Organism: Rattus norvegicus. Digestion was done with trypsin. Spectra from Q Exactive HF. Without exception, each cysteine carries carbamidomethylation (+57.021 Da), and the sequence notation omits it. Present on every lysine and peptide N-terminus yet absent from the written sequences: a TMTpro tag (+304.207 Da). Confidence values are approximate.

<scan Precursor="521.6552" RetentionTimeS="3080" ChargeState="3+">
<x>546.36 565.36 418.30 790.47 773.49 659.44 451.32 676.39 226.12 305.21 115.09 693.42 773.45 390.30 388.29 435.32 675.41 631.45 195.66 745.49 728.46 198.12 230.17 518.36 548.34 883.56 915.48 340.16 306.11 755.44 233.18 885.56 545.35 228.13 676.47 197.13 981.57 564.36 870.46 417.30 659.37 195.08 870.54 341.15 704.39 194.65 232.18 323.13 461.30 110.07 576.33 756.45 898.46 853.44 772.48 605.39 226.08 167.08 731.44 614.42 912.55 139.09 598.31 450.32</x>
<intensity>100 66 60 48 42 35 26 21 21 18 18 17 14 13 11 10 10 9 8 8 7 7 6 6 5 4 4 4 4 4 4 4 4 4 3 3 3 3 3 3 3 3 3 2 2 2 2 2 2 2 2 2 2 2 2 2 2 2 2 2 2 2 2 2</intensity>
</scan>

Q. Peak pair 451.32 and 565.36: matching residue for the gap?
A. Observed difference: 114.04. Matching residue: asparagine (N). Residue mass: 114.04.

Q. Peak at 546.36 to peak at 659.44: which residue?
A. Difference 113.08, in line with leucine or isoleucine (L/I) (residue mass 113.08).

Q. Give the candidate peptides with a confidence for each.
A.
1) IQINPQNK: high

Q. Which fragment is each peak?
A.
m/z 198.12: PQ-CO internal
m/z 226.12: PQ internal
m/z 228.13: IN internal
m/z 305.21: intact tag
m/z 340.16: NPQ internal
m/z 390.30: a1
m/z 418.30: b1
m/z 451.32: y1
m/z 518.36: a2
m/z 546.36: b2
m/z 548.34: y2-NH3
m/z 565.36: y2
m/z 631.45: a3
m/z 659.44: b3
m/z 675.41: y3-H2O
m/z 676.39: y3-NH3
m/z 693.42: y3
m/z 745.49: a4
m/z 756.45: b4-NH3
m/z 773.45: y4-NH3
m/z 773.49: b4
m/z 790.47: y4
m/z 870.54: b5
m/z 981.57: b6-NH3

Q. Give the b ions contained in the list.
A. b1, b2, b3, b4 and b5.